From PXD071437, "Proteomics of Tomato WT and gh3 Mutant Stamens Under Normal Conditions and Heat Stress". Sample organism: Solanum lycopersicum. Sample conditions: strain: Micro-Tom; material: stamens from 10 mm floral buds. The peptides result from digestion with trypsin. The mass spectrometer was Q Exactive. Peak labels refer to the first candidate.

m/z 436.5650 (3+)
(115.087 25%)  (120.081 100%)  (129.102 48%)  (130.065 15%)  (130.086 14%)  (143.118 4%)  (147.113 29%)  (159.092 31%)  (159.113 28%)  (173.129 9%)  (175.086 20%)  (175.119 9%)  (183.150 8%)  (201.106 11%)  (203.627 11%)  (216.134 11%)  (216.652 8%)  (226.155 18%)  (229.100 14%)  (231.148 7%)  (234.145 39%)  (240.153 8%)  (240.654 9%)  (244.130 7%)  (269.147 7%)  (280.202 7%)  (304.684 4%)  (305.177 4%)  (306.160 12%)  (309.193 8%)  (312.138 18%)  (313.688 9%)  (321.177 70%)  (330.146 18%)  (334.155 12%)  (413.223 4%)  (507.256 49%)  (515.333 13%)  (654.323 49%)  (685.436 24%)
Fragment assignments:
| m/z | ion |
|---|---|
| 147.113 | y1 |
| 234.145 | y2 |
| 321.177 | y3 |
| 507.256 | y4 |
| 654.323 | y5 |
| 226.155 | b2 |
| 129.102 | y1-18 |
| 130.086 | y1-17 |
| 216.134 | y2-18 |
| 269.147 | b5-18^2 |
| 201.106 | int. PM-28 |
| 229.100 | int. PM |
| 306.160 | int. FW-28 |
| 312.138 | int. PMT-18 |
| 330.146 | int. PMT |
| 334.155 | int. FW |
| 120.081 | immonium F |
| 159.092 | immonium W |
Top candidate: PKPMTVFWSSK
Probability correct: 99%
PTMs: none
Theoretical neutral mass: 1306.6744 Da
Precursor mass error: -0.9 ppm
Backbone bonds with an ion: 6 of 10
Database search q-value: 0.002
Neutral mass: 1306.673 Da
Order not shown by the fragments: P1-K2, P3-V6